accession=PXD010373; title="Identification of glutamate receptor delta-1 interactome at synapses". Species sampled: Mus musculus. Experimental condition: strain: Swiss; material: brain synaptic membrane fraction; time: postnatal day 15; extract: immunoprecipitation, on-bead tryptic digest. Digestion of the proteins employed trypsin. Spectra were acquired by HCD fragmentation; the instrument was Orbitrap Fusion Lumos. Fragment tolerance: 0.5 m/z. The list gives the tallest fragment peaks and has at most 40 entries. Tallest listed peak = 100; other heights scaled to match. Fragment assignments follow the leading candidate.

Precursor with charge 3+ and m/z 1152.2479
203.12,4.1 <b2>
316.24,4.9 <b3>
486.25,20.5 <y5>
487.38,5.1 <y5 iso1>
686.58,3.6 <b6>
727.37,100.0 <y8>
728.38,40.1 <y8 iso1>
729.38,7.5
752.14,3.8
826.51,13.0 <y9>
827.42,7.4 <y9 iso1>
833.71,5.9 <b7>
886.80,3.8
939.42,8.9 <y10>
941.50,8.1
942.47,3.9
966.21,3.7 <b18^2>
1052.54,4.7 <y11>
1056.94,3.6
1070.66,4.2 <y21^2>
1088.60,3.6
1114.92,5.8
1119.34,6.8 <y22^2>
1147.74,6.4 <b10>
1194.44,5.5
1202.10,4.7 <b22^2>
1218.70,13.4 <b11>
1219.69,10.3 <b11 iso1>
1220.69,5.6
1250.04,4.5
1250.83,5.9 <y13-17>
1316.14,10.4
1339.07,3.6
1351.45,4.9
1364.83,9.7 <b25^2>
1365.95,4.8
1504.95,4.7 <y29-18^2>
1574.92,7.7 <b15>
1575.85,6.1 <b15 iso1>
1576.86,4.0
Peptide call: MALLQEFASRAPGMAPQMEQQSLLVPGSPGGQK 90%
Modified residues: none
Elemental formula: C149H244N42O46S3
Share of listed intensity explained: 78%
Protein's organism: Mus musculus
Observed mass: 3453.722 Da
Order not fixed by the main ion series: M1-A2, L4-E6, A8-R10, G13-A15, P16-M18, E19-S22, P26-S28, P29-K33